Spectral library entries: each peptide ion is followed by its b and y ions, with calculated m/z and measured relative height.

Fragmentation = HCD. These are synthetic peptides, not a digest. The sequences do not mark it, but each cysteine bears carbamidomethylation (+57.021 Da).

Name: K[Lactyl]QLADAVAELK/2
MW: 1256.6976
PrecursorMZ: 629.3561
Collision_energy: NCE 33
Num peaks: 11
147.113 235 y1
260.197 504 y2
329.182 113 b2
373.208 23 y7^2
442.266 87 b3
460.277 31 y4
513.303 44 b4
630.382 999 y6
745.409 26 y7
816.446 74 y8
929.530 70 y9

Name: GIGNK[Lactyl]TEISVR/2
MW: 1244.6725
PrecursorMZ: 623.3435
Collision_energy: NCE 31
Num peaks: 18
171.113 327 b2
175.119 888 y1
228.134 151 b3
274.187 214 y2
342.177 94 b4
361.219 403 y3
452.759 225 y7^2
474.303 192 y4
509.780 48 y8^2
538.291 68 y9^2
542.293 198 b5
594.833 84 y10^2
603.346 331 y5
704.394 999 y6
772.384 49 b7
904.510 177 y7
1018.553 144 y8
1075.574 320 y9

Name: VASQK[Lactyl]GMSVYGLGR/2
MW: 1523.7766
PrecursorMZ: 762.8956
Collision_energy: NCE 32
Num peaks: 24
171.113 388 b2
175.119 999 y1
232.140 532 y2
258.145 234 b3
345.224 102 y3
386.203 328 b4
402.246 341 y4
562.276 46 b10^2
565.309 250 y5
570.297 48 y10^2
586.320 401 b5
634.327 102 y11^2
643.341 56 b6
647.329 43 b12^2
664.378 355 y6
677.843 43 y12^2
751.410 578 y7
861.413 30 b8
882.450 167 y8
939.472 879 y9
1139.588 326 y10
1180.567 22 b11
1267.646 32 y11
1354.678 110 y12

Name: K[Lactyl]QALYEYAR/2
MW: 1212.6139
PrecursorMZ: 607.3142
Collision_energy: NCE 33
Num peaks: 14
175.119 162 y1
246.156 29 y2
329.182 271 b2
351.166 13 y5^2
400.219 207 b3
403.208 12 b6^2
409.219 132 y3
513.303 23 b4
520.258 13 b8^2
538.262 111 y4
701.325 327 y5
814.409 264 y6
885.446 999 y7
1013.505 278 y8

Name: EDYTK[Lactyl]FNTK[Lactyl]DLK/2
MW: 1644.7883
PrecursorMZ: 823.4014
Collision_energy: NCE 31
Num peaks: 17
147.113 510 y1
245.077 358 b2
260.197 163 y2
375.224 232 y3
408.140 75 b3
469.253 29 y7^2
569.311 28 y8^2
575.340 237 y4
676.388 50 y5
790.430 427 y6
937.499 999 y7
970.415 72 b7
1137.615 302 y8
1238.663 223 y9
1386.606 42 b10
1401.726 7 y10
1516.753 18 y11

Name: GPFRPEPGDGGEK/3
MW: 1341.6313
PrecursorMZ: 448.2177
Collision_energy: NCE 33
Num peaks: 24
147.113 355 y1
155.081 745 b2
229.629 59 b4^2
276.155 65 y2
278.156 74 b5^2
302.150 27 b3
330.153 360 y7^2
333.177 28 y3
342.677 106 b6^2
390.198 621 y4
391.203 105 b7^2
443.201 27 y9^2
458.251 284 b4
505.225 205 y5
505.738 32 b10^2
521.252 160 y10^2
555.304 36 b5
562.247 526 y6
594.786 999 y11^2
643.312 19 y12^2
659.299 742 y7
684.346 482 b6
885.395 164 y9
1010.469 21 b10

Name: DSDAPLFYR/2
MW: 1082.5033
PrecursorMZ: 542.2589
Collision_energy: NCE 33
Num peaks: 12
175.119 191 y1
203.066 157 b2
318.093 331 b3
338.182 75 y2
348.197 128 y5^2
383.716 19 y6^2
389.130 47 b4
485.251 140 y3
598.335 146 y4
695.388 999 y5
766.425 227 y6
881.452 185 y7

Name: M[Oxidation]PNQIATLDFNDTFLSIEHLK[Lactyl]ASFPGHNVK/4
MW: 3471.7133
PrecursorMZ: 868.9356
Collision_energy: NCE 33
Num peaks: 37
147.113 214 y1
245.095 85 b2
246.181 63 y2
326.182 86 y6^2
359.138 65 b3
360.224 195 y3
386.208 57 y10^3
487.197 308 b4
497.283 106 y4
554.305 76 y5
600.281 474 b5
651.357 999 y6
671.318 448 b6
703.881 135 y12^2
768.402 162 y13^2
772.366 343 b7
798.426 253 y7
824.944 135 y14^2
868.460 839 y15^2
885.450 294 b8
885.458 294 y8
925.002 751 y16^2
956.495 400 y9
998.536 613 y17^2
1000.477 678 b9
1049.060 303 y18^2
1106.573 302 y19^2
1147.545 132 b10
1156.611 499 y10
1163.595 249 y20^2
1237.129 63 y21^2
1269.695 273 y11
1294.639 130 b22^2
1294.643 130 y22^2
1406.754 169 y12
1535.797 128 y13
1735.913 65 y15

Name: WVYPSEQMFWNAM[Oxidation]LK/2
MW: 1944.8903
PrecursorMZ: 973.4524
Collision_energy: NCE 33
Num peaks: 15
147.113 266 y1
260.197 202 y2
286.155 999 b2
407.232 89 y3
449.218 97 b3
478.269 119 y4
592.312 188 y5
749.347 117 y12^2
778.392 170 y6
925.460 229 y7
1056.500 153 y8
1184.559 71 y9
1313.602 67 y10
1400.634 139 y11
1497.687 332 y12

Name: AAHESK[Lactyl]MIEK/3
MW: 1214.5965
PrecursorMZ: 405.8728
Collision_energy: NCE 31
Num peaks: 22
143.081 172 b2
147.113 999 y1
195.123 31 y3^2
205.095 23 b4^2
260.644 54 y4^2
276.155 437 y2
280.140 223 b3
348.669 178 b6^2
360.702 51 y5^2
389.239 484 y3
409.183 303 b4
414.189 17 b7^2
496.215 240 b5
520.280 603 y4
537.268 89 y8^2
572.787 58 y9^2
696.331 297 b6
720.396 53 y5
807.428 42 y6
827.372 158 b7
936.471 78 y7
940.456 10 b8

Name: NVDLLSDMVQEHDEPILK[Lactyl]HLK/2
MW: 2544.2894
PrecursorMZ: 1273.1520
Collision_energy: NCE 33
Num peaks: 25
147.113 106 y1
214.119 602 b2
260.197 95 y2
329.146 999 b3
397.256 549 y3
442.230 598 b4
555.314 215 b5
597.372 374 y4
642.346 70 b6
710.456 213 y5
757.373 168 b7
894.969 73 y14^2
920.593 449 y7
987.482 98 b9
1049.635 206 y8
1052.541 100 y17^2
1164.662 228 y9
1166.596 94 y19^2
1301.721 292 y10
1430.764 270 y11
1496.669 141 b13
1558.822 163 y12
1625.711 81 b14
1657.891 105 y13
1990.990 150 y16